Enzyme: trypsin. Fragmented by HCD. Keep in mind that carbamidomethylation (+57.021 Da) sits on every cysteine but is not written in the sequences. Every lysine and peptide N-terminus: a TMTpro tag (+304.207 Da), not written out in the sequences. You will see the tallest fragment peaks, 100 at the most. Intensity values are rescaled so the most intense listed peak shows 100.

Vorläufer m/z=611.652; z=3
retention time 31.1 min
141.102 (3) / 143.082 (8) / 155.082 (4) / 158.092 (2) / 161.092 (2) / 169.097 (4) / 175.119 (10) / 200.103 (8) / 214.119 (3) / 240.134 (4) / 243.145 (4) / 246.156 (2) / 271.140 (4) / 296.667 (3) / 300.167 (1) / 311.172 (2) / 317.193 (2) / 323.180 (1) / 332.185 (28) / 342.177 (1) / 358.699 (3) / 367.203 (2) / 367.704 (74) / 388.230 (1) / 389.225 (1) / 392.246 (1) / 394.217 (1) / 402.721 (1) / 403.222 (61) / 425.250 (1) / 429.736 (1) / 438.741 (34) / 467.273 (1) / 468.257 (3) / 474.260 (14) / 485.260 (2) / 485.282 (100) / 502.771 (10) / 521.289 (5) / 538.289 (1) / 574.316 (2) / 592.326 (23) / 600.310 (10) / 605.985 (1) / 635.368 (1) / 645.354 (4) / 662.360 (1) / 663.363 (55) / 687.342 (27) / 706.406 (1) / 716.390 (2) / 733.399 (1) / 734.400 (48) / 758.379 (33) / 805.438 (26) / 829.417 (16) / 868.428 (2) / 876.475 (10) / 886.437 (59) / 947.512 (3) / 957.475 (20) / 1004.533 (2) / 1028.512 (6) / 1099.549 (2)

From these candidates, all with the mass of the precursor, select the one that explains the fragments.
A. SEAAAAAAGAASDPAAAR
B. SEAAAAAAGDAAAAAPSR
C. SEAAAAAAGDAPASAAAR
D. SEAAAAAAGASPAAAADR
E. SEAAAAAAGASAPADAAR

Option A, SEAAAAAAGAASDPAAAR. Count the b and y ions that match: 23 for A, 15 for B, 18 for C, 16 for D and 19 for E.

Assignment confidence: 99%
Fragment assignments:
* 141.102 = internal PA-CO
* 143.082 = internal AA
* 158.092 = y1-NH3
* 169.097 = internal PA
* 175.119 = y1
* 200.103 = internal AAG
* 214.119 = internal AAA
* 240.134 = internal PAA
* 243.145 = y5++
* 246.156 = y2
* 271.140 = internal AAAG
* 300.167 = y3-NH3
* 311.172 = internal PAAA
* 317.193 = y3
* 388.230 = y4
* 392.246 = b1
* 468.257 = y5-NH3
* 485.282 = y5
* 521.289 = b2
* 574.316 = b3-H2O
* 592.326 = b3
* 600.310 = y6
* 635.368 = a4
* 645.354 = b4-H2O
* 663.363 = b4
* 687.342 = y7
* 706.406 = a5
* 716.390 = b5-H2O
* 734.400 = b5
* 758.379 = y8
* 805.438 = b6
* 829.417 = y9
* 868.428 = y10-H2O
* 876.475 = b7
* 886.437 = y10
* 947.512 = b8
* 957.475 = y11
* 1004.533 = b9
* 1028.512 = y12
* 1099.549 = y13